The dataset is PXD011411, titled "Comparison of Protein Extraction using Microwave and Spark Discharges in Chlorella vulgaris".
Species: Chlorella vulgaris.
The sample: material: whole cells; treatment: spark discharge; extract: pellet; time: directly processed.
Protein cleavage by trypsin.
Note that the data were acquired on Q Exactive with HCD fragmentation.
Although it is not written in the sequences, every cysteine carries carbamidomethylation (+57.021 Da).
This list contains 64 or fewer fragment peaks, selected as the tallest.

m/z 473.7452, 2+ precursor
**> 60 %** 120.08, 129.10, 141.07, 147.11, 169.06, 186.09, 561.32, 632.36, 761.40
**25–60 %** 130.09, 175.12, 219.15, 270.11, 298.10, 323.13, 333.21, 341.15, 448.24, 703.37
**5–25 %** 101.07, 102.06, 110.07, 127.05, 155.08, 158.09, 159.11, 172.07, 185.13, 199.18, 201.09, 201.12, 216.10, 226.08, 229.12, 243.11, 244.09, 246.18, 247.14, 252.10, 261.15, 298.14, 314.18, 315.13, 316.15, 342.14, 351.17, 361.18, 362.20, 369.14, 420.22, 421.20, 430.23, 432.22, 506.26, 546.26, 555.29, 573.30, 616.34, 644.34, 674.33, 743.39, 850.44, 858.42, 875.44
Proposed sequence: ANEALDSVK [near certain, 99%]
PTMs: none
Elemental formula: C39H67N11O16
Theoretical neutral mass: 945.4767 Da
Cleavages seen: 8 of 8
Protein's organism: Chlorella vulgaris
Precursor neutral mass: 945.476 Da
Order not shown by the fragments: none
Assigned peaks:
102.06 → immonium E
129.10 → y(1)-H2O
130.09 → y(1)-NH3
147.11 → y(1)
158.09 → a(2)
169.06 → b(2)-NH3
185.13 → internal AL
186.09 → b(2)
201.09 → internal EA
201.12 → internal LD-CO
216.10 → internal NE-CO
226.08 → internal NE-H2O
229.12 → internal LD
244.09 → internal NE
246.18 → y(2)
298.10 → b(3)-NH3
298.14 → internal LDS-H2O
315.13 → b(3)
316.15 → internal LDS
333.21 → y(3)
369.14 → b(4)-NH3
430.23 → y(4)-H2O
448.24 → y(4)
561.32 → y(5)
632.36 → y(6)
743.39 → y(7)-H2O
761.40 → y(7)
858.42 → y(8)-NH3
875.44 → y(8)